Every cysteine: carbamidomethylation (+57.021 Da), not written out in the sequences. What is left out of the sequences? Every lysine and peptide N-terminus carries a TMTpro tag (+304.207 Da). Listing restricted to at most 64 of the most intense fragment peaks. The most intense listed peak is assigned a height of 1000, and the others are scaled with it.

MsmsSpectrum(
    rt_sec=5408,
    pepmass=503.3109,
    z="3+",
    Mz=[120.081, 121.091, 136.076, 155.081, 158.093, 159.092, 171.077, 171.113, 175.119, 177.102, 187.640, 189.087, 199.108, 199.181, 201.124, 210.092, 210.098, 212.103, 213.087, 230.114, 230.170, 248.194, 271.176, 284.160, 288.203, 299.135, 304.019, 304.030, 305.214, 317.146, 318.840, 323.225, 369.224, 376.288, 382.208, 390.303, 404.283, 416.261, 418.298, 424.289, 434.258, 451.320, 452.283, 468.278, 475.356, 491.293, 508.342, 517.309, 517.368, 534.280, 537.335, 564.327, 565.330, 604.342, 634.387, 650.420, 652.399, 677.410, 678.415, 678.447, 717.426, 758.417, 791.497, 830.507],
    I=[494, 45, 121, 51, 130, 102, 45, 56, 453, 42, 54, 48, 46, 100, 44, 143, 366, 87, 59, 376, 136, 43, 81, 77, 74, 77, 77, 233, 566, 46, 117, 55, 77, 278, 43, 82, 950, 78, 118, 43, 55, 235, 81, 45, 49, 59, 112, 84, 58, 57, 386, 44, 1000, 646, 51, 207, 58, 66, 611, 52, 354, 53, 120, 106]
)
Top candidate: PYLLISTQIR
Probability correct: 0.99
Modifications: only the fixed ones | Elemental formula: C64[13C]7H119N15[15N]2O18 | Monoisotopic mass: 1506.9095 Da | Precursor mass error: +0.9 ppm | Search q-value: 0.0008 | Protein: GTP cyclohydrolase 1 feedback regulatory protein (Gchfr, P70552) | Organism: Rattus norvegicus | Observed mass: 1506.911 Da
Fragment ions: 136.076 = immonium Y; 158.093 = y(1)-NH3+; 171.077 = internal-ST-H2O; 175.119 = y(1)+; 189.087 = internal-ST; 201.124 = internal-IS; 212.103 = internal-TQ-H2O; 230.114 = internal-TQ; 271.176 = y(2)-NH3+; 288.203 = y(2)+; 299.135 = internal-STQ-H2O; 305.214 = intact tag; 317.146 = internal-STQ; 416.261 = y(3)+; 517.309 = y(4)+; 537.335 = a(2)+; 565.330 = b(2)+; 604.342 = y(5)+; 650.420 = a(3)+; 678.415 = b(3)+; 717.426 = y(6)+; 791.497 = b(4)+; 830.507 = y(7)+

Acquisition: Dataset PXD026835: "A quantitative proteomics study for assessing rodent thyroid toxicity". Sample source (organism): Rattus norvegicus. The sample: strain: Wistar (RjHan:WI), male; material: liver; fraction: 1. Peptides were generated by digestion with trypsin. Which instrument and fragmentation? Q Exactive HF and HCD.